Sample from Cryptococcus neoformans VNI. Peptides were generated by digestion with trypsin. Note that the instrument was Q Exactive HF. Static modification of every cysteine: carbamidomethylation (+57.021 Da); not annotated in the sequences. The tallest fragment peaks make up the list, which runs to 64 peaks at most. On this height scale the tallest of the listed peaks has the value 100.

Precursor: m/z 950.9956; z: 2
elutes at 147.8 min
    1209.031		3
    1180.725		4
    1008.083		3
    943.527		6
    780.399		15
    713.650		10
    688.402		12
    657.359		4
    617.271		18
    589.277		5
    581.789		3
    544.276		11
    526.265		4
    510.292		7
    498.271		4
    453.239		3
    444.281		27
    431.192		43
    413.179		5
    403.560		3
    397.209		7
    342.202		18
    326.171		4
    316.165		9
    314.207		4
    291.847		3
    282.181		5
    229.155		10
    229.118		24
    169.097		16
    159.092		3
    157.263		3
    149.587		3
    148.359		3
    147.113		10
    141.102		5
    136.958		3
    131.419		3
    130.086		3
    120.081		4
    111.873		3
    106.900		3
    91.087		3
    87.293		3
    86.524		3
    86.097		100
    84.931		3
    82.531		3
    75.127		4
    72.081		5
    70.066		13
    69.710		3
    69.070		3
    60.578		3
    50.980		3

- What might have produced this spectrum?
  IDIPAFDWPSAPFPSLK
Assignment confidence: 99%
Runners-up: none close

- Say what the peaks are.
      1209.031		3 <n/a>
    1180.725		4 <n/a>
    1008.083		3 <n/a>
    943.527		6 <y9>
    780.399		15 <y14^2>
    713.650		10 <n/a>
    688.402		12 <y6>
    657.359		4 <b6>
    617.271		18 <internal PAFDW>
    589.277		5 <n/a>
    581.789		3 <n/a>
    544.276		11 <n/a>
    526.265		4 <n/a>
    510.292		7 <b5>
    498.271		4 <n/a>
    453.239		3 <n/a>
    444.281		27 <y4>
    431.192		43 <internal PAFD>
    413.179		5 <n/a>
    403.560		3 <n/a>
    397.209		7 <internal DIPA>
    342.202		18 <b3>
    326.171		4 <internal DIP>
    316.165		9 <internal PAF>
    314.207		4 <a3>
    291.847		3 <n/a>
    282.181		5 <internal IPA>
    229.155		10 <n/a>
    229.118		24 <b2>
    169.097		16 <internal PA>
    159.092		3 <W immonium>
    157.263		3 <n/a>
    149.587		3 <n/a>
    148.359		3 <n/a>
    147.113		10 <y1>
    141.102		5 <internal PA-CO>
    136.958		3 <n/a>
    131.419		3 <n/a>
    130.086		3 <y1-NH3>
    120.081		4 <F immonium>
    111.873		3 <n/a>
    106.900		3 <n/a>
    91.087		3 <n/a>
    87.293		3 <n/a>
    86.524		3 <n/a>
    86.097		100 <L/I immonium>
    84.931		3 <n/a>
    82.531		3 <n/a>
    75.127		4 <n/a>
    72.081		5 <n/a>
    70.066		13 <P immonium>
    69.710		3 <n/a>
    69.070		3 <n/a>
    60.578		3 <n/a>
    50.980		3 <n/a>

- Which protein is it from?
  4-aminobutyrate aminotransferase (CNAG_02366, J9VMK2), residues 233 to 249.

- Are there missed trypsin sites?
  No, none.

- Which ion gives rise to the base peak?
  At m/z 86.097: L/I immonium, corresponding to the immonium ion of leucine or isoleucine.

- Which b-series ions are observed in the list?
  b2, b3, b5 and b6.